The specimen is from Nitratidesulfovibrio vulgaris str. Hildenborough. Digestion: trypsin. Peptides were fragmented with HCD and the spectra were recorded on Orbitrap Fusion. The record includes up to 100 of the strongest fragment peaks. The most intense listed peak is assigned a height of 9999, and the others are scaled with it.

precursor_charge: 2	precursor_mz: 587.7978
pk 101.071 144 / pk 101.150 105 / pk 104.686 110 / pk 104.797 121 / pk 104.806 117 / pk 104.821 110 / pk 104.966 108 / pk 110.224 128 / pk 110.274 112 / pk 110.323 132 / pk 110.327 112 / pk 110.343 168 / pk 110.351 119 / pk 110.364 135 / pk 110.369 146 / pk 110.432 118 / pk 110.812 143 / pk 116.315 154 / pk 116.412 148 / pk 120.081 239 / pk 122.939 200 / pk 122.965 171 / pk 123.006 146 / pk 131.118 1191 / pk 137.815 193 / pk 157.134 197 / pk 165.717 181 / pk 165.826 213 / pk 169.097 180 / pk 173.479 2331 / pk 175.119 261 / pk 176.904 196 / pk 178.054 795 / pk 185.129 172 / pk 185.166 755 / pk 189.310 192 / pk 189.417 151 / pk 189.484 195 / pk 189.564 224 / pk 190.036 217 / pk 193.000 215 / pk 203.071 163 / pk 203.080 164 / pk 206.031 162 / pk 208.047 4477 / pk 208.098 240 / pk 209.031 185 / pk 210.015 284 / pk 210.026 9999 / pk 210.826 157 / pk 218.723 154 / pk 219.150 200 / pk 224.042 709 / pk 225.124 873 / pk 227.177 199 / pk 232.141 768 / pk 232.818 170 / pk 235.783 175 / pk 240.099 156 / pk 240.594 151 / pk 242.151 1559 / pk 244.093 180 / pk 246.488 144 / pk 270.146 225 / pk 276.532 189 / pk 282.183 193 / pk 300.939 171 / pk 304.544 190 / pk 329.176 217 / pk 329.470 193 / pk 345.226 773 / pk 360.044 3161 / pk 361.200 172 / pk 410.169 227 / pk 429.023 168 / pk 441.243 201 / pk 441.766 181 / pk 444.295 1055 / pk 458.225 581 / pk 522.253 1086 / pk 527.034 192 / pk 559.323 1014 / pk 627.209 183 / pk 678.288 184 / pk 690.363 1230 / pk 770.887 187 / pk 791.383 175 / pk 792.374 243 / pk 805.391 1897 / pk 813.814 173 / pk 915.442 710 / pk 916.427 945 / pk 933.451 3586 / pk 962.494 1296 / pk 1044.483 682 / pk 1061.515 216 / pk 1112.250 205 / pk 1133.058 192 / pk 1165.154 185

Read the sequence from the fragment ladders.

A precursor at m/z 587.7978 with charge 2+ means a neutral mass of 1173.581 Da.

y-ion ladder, read starting at the C-terminus, from H2O plus a proton (19.018):
y1 175.119: +156.101 = R
y2 232.141: +57.022 = G
y3 345.226: +113.085 = L/I
y4 444.295: +99.069 = V
y5 559.323: +115.028 = D
y6 690.363: +131.040 = M
y7 805.391: +115.028 = D
y8 933.451: +128.060 = Q
y9 1061.515: +128.064 = Q
Subtracting the last y ion from MH+: 113.07 = L/I

Match = LQQDMDVLGR, mass (calc.) = 1173.581 Da. The ladders do not distinguish L from I.

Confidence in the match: 99%
Identified fragments: imm. Q at 101.071; y1 at 175.119; b2-NH3 at 225.124; y2 at 232.141; b2 at 242.151; y3 at 345.226; y4 at 444.295; y8-H2O^2 at 458.225; y9-H2O^2 at 522.253; y5 at 559.323; y6 at 690.363; y7 at 805.391; y8-H2O at 915.442; y8-NH3 at 916.427; y8 at 933.451; y9-NH3 at 1044.483; y9 at 1061.515